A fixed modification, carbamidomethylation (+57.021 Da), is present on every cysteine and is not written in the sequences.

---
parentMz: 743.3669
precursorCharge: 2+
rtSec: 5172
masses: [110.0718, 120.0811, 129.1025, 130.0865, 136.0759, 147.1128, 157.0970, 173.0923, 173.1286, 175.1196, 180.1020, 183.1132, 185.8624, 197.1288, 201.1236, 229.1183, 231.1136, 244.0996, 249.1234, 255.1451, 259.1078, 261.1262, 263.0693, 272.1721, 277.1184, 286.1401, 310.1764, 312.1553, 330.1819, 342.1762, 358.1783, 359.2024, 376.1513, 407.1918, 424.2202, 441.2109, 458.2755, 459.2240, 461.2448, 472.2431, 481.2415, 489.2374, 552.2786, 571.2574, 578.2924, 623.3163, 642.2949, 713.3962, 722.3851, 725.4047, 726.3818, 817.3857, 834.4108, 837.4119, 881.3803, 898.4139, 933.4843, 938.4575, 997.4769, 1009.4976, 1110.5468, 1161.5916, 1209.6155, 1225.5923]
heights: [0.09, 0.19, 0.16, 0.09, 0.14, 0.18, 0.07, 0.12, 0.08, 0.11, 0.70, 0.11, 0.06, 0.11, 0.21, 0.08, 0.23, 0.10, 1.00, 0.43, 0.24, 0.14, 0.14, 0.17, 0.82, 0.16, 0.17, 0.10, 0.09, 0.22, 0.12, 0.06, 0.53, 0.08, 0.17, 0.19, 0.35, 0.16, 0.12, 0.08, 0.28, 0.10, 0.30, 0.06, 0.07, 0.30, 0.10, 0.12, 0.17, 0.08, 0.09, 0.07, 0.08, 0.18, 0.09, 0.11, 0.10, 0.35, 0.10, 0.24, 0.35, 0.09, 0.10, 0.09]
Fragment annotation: 249.1234 a2, 277.1184 b2, 1110.5468 y11, 938.4575 y9, 623.3163 y6, 552.2786 y5, 481.2415 y4, 259.1078 b2-H2O, 1009.4976 y10, 201.1236 internal VT, 120.0811 imm(F), 837.4119 y8, 147.1128 y1, 424.2202 y3, 722.3851 y7, 310.1764 y2, 286.1401 internal DVA, 129.1025 y1-H2O, 459.2240 b4-H2O, 136.0759 imm(Y), 358.1783 b3-H2O, 173.0923 internal TA, 183.1132 internal VT-H2O, 1209.6155 y12, 130.0865 y1-NH3, 173.1286 internal VT-CO, 407.1918 y3-NH3
Rank 1: EFVTATDVAAGNYK
Est. probability: 99%
Competing matches: n/a
PTMs: none | Formula: C66H100N16O23 | Precursor error: +3.0 ppm | Explained intensity: 54% | Backbone bonds with an ion: 12 of 13 | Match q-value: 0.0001

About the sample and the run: Species in the dataset: Caenorhabditis elegans and Homo sapiens. Protease: trypsin. Spectra from Q Exactive HF, fragmentation method HCD.